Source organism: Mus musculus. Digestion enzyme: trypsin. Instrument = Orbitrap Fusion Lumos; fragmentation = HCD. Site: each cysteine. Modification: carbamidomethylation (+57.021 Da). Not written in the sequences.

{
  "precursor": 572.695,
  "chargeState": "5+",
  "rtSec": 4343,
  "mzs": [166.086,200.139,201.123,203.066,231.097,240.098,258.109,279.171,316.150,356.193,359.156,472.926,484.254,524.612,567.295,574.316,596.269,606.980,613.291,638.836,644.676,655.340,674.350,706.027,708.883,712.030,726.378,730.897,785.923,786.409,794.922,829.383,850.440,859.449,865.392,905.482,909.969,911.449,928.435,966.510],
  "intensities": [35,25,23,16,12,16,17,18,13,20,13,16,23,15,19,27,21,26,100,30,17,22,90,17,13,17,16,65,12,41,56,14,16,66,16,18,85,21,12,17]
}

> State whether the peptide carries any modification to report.
No, there is none to report.

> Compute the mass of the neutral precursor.
Using (m/z − 1.00728) × 5, the mass is 2858.439 Da.

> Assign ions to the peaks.
200.139: a2; 201.123: int IS; 203.066: int SD; 231.097: int TE; 240.098: int QE-H2O; 258.109: int QE; 316.150: int ISD; 356.193: b3; 359.156: int TEQ; 484.254: b4; 574.316: y10++; 596.269: b5-NH3; 606.980: y16+++; 613.291: b5; 638.836: y11++; 644.676: y17+++; 655.340: y5; 674.350: y12++; 712.030: y19+++; 726.378: b6; 730.897: y13++; 785.923: y14-H2O++; 786.409: y14-NH3++; 794.922: y14++; 850.440: y15-H2O++; 859.449: y15++; 905.482: y7; 909.969: y16++; 928.435: b8; 966.510: y17++

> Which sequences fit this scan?
NLQQEISDLTEQIAEGGKHIHELEK, probability 99%

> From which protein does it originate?
Myosin-4 (Myh4, Q5SX39), residues 1508 to 1532 (shared; other genes: 1).

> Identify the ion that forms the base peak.
You are looking at b5 at m/z 613.291, which corresponds to the first 5 residues (NLQQE), charge 1+.

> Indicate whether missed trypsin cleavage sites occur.
Cleavage did not occur after K18; the total is 1.